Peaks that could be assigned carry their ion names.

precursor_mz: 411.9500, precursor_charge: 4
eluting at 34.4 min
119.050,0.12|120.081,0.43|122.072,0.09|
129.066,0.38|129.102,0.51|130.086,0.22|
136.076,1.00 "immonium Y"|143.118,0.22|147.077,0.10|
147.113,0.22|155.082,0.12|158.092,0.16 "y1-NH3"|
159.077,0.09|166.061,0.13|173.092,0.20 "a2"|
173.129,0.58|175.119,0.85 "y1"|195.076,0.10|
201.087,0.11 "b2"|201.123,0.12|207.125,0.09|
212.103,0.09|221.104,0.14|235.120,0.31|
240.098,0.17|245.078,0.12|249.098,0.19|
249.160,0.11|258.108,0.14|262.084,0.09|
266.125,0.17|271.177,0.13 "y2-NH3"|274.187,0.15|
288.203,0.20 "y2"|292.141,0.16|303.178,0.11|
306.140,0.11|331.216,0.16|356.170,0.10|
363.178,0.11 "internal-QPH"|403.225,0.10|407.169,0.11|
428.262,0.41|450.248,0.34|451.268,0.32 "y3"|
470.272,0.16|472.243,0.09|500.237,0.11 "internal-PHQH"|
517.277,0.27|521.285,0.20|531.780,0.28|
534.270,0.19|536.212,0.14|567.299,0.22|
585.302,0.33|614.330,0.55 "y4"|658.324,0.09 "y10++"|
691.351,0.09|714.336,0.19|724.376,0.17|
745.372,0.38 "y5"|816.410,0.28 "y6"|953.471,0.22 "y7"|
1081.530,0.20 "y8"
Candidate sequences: {"AEQPHQHAMYYLR with an M+1 precursor": "90%"}
PTMs: none
Calculated monoisotopic mass: 1642.7674 Da
Matched intensity: 35%
Cleavages seen: 10 of 12
Protein: Insulin-degrading enzyme (IDE, P14735)
Location: 675-687
Species: Homo sapiens
Neutral mass: 1643.771 Da (M+1 peak)
Residues whose order the peaks leave open: A1-E2, P4-H5

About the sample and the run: Sample species: Homo sapiens. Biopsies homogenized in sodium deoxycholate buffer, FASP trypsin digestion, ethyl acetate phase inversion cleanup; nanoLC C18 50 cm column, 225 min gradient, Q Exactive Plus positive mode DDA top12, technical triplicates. Sample conditions: material: colon mucosa biopsy (sigmoid); clinical group: healthy control; method: nanoLC C18, Q Exactive Plus, positive DDA, label-free. Digestion enzyme: trypsin. Acquired with HCD fragmentation.